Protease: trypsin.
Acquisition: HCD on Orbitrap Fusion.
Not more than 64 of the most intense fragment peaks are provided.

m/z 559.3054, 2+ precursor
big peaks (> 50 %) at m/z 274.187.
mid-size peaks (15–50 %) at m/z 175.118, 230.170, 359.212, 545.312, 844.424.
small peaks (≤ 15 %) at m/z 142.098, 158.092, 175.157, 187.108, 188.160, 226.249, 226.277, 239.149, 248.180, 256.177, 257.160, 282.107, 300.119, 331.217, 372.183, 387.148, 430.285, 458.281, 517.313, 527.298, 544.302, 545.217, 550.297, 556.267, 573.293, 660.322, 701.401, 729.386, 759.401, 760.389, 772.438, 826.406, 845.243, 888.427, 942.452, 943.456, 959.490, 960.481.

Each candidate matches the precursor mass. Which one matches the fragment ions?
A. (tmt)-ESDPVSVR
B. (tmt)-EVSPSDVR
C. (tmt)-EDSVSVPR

(tmt)-EVSPSDVR, choice B. Ion types: b and y; matched: 5 for A, 9 for B and 4 for C.

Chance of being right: 99%
What each peak is: 158.092 -> y1-17, 175.118 -> y1, 187.108 -> internal VS, 230.170 -> tag ion, 256.177 -> y2-18, 257.160 -> y2-17, 274.187 -> y2, 282.107 -> internal PSD-18, 300.119 -> internal PSD, 331.217 -> a1, 359.212 -> b1, 372.183 -> y3-17, 387.148 -> internal SPSD, 430.285 -> a2, 458.281 -> b2, 517.313 -> a3, 527.298 -> b3-18, 545.312 -> b3, 550.297 -> prec-18^2, 556.267 -> y5-17, 573.293 -> y5, 660.322 -> y6, 759.401 -> y7, 826.406 -> b6-18, 844.424 -> b6